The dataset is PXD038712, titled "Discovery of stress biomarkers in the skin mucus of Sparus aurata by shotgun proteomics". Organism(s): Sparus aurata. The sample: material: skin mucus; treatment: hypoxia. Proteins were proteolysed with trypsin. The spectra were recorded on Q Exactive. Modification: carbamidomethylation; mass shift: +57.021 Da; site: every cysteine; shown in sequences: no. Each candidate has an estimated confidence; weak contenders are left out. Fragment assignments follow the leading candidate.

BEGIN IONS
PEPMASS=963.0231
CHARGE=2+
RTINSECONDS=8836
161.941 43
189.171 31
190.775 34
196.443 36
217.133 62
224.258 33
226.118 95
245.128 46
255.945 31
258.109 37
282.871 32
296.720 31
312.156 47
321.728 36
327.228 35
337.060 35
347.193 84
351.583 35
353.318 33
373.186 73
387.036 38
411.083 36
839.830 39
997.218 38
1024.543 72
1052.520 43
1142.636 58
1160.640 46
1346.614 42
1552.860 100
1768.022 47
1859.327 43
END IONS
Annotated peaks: 347.193 -> y3 +KAE, 1142.636 -> y11, 1552.860 -> y15, 245.128 -> b2 +FP, 373.186 -> b3 +Q, 1024.543 -> b10, 217.133 -> a2, 312.156 -> int. PDV
Shortlist:
  FPQPDVVVAALQEALKAE | 90%
Formula: C88H141N21O27; Precursor mass error: +0.6 ppm; Intensity explained: 36%; Bonds covered: 5 of 17; Source protein: Selenoprotein H (A0A671UXY9); Protein's organism: Sparus aurata